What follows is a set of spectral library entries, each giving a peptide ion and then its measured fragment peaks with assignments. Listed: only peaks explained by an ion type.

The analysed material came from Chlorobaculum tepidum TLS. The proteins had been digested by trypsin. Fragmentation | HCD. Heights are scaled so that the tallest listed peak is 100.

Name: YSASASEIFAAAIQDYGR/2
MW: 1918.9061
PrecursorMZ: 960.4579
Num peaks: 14
233.092 27 b2-H2O+
304.129 10 b3-H2O+
395.204 64 y3+
638.290 15 y5+
751.375 20 y6+
822.409 27 y7+
893.448 49 y8+
964.487 51 y9+
1111.552 100 y10+
1224.634 60 y11+
1353.675 24 y12+
1440.710 39 y13+
1511.755 25 y14+
1598.773 16 y15+
Assignment confidence: 99%

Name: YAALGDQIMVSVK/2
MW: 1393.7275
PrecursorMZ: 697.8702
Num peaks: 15
207.113 62 a2+
235.108 100 b2+
301.114 11 internal-GDQ
306.145 67 b3+
333.213 28 y3+
414.199 15 internal-LGDQ
432.282 20 y4+
563.323 24 y5+
676.405 13 y6+
804.464 14 y7+
919.492 13 y8+
976.513 100 y9+
1089.597 31 y10+
1160.634 30 y11+
1231.670 9 y12+
Assignment confidence: 99%